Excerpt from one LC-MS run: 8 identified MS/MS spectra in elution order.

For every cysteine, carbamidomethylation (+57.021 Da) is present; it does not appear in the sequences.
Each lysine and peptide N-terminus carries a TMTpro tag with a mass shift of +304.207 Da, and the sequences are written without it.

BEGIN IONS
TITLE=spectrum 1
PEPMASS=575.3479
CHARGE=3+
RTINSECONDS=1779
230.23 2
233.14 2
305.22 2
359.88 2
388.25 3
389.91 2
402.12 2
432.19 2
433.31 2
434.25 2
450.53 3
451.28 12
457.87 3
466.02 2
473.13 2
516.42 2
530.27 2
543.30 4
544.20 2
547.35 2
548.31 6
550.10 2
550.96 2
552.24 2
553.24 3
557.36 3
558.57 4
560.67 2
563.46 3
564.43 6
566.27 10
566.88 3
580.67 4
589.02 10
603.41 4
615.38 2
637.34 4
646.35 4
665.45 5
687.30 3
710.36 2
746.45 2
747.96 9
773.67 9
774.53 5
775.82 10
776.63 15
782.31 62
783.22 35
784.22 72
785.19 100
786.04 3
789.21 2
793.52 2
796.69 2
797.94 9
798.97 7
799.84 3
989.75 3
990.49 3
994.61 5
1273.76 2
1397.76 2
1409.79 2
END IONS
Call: QDRLNQTLK
Estimated confidence: fairly confident, 90%
Chemical formula: C62[13C]14H132N18[15N]4O22
Calculated monoisotopic mass: 1723.0238 Da
Backbone bonds with an ion: 6 of 8
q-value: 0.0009
Observed mass: 1723.022 Da
Ions assigned:
451.28  y1
564.43  y2
665.45  y3
793.52  y4
589.02  y7^2
646.35  y8^2
548.31  b2
1273.76  b8
434.25  y1-NH3
547.35  y2-NH3
776.63  y4-NH3
687.30  b3-NH3

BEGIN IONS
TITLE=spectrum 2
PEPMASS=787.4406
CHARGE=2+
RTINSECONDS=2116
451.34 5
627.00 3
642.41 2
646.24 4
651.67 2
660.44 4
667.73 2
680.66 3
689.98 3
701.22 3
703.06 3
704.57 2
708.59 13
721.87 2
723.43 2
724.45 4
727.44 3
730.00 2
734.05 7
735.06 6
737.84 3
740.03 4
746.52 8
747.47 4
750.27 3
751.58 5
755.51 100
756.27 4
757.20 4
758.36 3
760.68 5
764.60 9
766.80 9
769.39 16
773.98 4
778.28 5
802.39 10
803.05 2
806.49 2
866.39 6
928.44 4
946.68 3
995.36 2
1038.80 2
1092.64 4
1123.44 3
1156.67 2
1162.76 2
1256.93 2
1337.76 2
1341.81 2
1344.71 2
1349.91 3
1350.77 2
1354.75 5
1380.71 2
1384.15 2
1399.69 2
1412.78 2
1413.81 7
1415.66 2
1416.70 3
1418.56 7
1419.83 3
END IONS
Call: IM(ox)SVDEQK
Estimated confidence: fairly confident, 90%
Chemical formula: C55[13C]14H118N12[15N]4O22S
Calculated monoisotopic mass: 1572.8678 Da
Backbone bonds with an ion: 4 of 7
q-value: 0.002
Observed mass: 1572.867 Da
Ions assigned:
451.34  y1
708.59  y3
1156.67  y7
751.58  b4
866.39  b5
806.49  y4-NH3

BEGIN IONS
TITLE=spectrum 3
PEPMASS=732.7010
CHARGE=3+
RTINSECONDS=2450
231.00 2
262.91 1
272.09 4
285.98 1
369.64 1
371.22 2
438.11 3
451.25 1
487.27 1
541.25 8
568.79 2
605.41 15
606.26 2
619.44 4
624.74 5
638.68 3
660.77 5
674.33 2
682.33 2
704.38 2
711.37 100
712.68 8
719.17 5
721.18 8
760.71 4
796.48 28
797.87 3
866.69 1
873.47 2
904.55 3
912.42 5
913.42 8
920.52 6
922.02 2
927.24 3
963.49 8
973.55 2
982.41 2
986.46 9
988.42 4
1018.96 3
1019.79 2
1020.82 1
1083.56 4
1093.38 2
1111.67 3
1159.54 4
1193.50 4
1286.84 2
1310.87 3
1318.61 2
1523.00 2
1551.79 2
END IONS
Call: RLAAQESSEAEDM(ox)SVPR
Estimated confidence: confident, 99%
Chemical formula: C83[13C]7H151N25[15N]2O34S
Calculated monoisotopic mass: 2195.0813 Da
Backbone bonds with an ion: 7 of 16
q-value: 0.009
Observed mass: 2195.081 Da
Ions assigned:
272.09  y2
605.41  y5
920.52  y8
1551.79  y14
973.55  b6
674.33  b10^2
796.48  b12^2
913.42  b14^2
904.55  b14-H2O^2
606.26  y5+i

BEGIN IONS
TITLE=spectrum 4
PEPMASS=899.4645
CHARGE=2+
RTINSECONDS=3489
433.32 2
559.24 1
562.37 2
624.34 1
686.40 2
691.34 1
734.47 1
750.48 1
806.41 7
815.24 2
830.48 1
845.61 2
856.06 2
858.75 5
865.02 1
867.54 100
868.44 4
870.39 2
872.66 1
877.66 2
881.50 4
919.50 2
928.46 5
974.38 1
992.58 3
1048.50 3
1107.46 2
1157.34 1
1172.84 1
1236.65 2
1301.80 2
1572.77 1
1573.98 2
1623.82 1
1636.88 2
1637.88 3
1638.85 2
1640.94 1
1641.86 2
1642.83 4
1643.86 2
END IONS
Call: QEEDLETM(ox)TILR
Estimated confidence: fairly confident, 90%
Chemical formula: C69[13C]7H129N17[15N]2O28S
Calculated monoisotopic mass: 1796.9151 Da
Backbone bonds with an ion: 7 of 11
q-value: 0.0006
Observed mass: 1796.914 Da
Ions assigned:
992.58  y8
1107.46  y9
433.32  b1
562.37  b2
806.41  b4
919.50  b5
1048.50  b6
1623.82  b11

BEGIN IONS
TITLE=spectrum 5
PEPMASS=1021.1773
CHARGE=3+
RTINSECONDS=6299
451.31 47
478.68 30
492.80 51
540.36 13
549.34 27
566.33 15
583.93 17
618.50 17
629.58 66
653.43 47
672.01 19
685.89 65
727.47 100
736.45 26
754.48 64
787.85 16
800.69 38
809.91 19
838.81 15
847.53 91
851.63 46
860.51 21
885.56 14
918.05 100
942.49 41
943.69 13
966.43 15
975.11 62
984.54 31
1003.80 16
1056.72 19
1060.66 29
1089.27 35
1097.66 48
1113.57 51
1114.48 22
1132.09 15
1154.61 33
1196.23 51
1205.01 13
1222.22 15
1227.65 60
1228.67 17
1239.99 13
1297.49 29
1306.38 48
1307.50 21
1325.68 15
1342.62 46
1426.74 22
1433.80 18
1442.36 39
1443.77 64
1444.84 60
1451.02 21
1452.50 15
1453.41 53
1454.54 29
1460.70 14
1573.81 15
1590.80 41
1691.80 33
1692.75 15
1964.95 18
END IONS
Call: TVINDHICLTFTDNGNGMTSDK
Estimated confidence: confident, 99%
Chemical formula: C117[13C]14H211N31[15N]4O44S2
Calculated monoisotopic mass: 3060.5142 Da
Backbone bonds with an ion: 18 of 21
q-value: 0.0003
Observed mass: 3060.510 Da
Ions assigned:
451.31  y1
566.33  y2
653.43  y3
754.48  y4
885.56  y5
942.49  y6
1056.72  y7
1113.57  y8
1227.65  y9
1342.62  y10
672.01  y10^2
1443.77  y11
1590.80  y12
1691.80  y13
1964.95  y15
618.50  b3
847.53  b5
984.54  b6
492.80  b6^2
1097.66  b7
629.58  b8^2
685.89  b9^2
809.91  b11^2
860.51  b12^2
918.05  b13^2
975.11  b14^2
1003.80  b15^2
1060.66  b16^2
1089.27  b17^2
1154.61  b18^2
1205.01  b19^2
1306.38  b21^2
1325.68  y10-NH3
851.63  b12-H2O^2
1196.23  b19-H2O^2
549.34  y2-NH3 or b7^2
736.45  y4-H2O or b10^2
1114.48  y8+i
1228.67  y9+i
1444.84  y11+i
1692.75  y13+i

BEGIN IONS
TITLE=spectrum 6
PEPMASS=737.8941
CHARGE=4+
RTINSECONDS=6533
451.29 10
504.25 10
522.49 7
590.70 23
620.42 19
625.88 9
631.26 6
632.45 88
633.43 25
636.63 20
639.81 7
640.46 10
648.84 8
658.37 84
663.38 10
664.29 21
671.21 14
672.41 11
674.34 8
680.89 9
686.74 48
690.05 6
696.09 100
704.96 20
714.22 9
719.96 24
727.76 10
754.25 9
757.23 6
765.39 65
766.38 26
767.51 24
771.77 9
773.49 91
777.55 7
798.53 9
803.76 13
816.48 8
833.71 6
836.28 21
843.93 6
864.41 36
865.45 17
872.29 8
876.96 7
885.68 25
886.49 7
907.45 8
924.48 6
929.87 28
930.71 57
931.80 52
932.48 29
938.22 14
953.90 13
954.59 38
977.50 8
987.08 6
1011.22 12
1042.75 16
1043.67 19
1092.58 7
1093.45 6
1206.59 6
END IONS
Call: IVDPSLIHVEVVHDNLVTCGNSAR
Estimated confidence: confident, 99%
Chemical formula: C121[13C]7H211N35[15N]2O40S
Calculated monoisotopic mass: 2947.5510 Da
Backbone bonds with an ion: 15 of 23
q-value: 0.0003
Observed mass: 2947.547 Da
Ions assigned:
504.25  y5
664.29  y6
765.39  y7
864.41  y8
977.50  y9
1206.59  y11
771.77  y14^2
836.28  y15^2
885.68  y16^2
953.90  y17^2
636.63  y17^3
773.49  y21^3
632.45  b3
816.48  b5
1042.75  b7
754.25  b11^2
803.76  b12^2
872.29  b13^2
929.87  b14^2
658.37  b15^3
696.09  b16^3
1092.58  b17^2
663.38  y12-H2O^2
798.53  b5-H2O
590.70  y16^3 or b8^2
633.43  b3+i
766.38  y7+i
865.45  y8+i

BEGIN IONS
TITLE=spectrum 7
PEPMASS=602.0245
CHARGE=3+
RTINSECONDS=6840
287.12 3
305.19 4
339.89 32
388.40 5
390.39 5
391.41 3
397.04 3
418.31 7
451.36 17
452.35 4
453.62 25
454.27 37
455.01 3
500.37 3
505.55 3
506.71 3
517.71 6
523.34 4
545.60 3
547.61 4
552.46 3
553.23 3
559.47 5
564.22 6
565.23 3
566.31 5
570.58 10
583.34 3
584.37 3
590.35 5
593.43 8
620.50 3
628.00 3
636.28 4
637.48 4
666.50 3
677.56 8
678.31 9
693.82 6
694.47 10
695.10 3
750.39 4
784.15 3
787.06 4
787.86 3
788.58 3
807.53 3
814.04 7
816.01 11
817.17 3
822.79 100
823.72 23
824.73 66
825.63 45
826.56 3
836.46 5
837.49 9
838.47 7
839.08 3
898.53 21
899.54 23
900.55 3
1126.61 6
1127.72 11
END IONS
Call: IFAFDLDAKR
Estimated confidence: fairly confident, 95%
Chemical formula: C72[13C]14H136N16[15N]4O21
Calculated monoisotopic mass: 1803.0540 Da
Backbone bonds with an ion: 5 of 9
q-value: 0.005
Observed mass: 1803.052 Da
Ions assigned:
678.31  y3
339.89  y3^2
454.27  y5^2
620.50  y8^2
418.31  b1
636.28  b3
898.53  b5
1126.61  b7

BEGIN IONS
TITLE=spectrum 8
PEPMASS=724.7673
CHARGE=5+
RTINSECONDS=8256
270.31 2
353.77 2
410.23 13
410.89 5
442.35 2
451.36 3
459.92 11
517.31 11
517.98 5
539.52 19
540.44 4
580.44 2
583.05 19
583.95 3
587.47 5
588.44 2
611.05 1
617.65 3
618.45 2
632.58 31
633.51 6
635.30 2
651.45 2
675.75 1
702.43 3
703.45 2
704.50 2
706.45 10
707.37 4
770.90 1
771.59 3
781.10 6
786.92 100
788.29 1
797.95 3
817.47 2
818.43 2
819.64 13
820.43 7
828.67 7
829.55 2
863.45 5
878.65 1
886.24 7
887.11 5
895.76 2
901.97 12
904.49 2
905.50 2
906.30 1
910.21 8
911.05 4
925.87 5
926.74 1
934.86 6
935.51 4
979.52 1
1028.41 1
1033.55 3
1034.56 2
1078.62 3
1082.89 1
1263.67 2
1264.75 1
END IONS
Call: SGDAAIVDMVPGKPM(ox)CVESFSDYPPLGR
Estimated confidence: fairly confident, 90%
Chemical formula: C146[13C]14H253N35[15N]4O49S3
Calculated monoisotopic mass: 3618.8018 Da
Backbone bonds with an ion: 10 of 27
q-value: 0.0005
Observed mass: 3618.800 Da
Ions assigned:
539.52  y5
270.31  y5^2
702.43  y6
904.49  y8
886.24  y15^2
863.45  y20^3
706.45  b5
819.64  b6
410.23  b6^2
459.92  b7^2
583.05  b9^2
1263.67  b10
632.58  b10^2
925.87  b13^2
517.31  b8^2 or y9-H2O^2
540.44  y5+i
703.45  y6+i
707.37  b5+i
905.50  y8+i
1264.75  b10+i

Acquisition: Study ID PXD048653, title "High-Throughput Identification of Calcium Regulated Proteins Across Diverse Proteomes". The sample analysed here came from Homo sapiens. Recorded for this sample: strain: HEK293T; material: cell lysate, soluble fraction after heating; treatment: thermal gradient 42-62 °C (PISA); fraction: 3. The enzyme used for digestion was trypsin. MS2 spectra: CID, acquired on Orbitrap Eclipse. Fragment masses are of low resolution, good to about 0.5 m/z.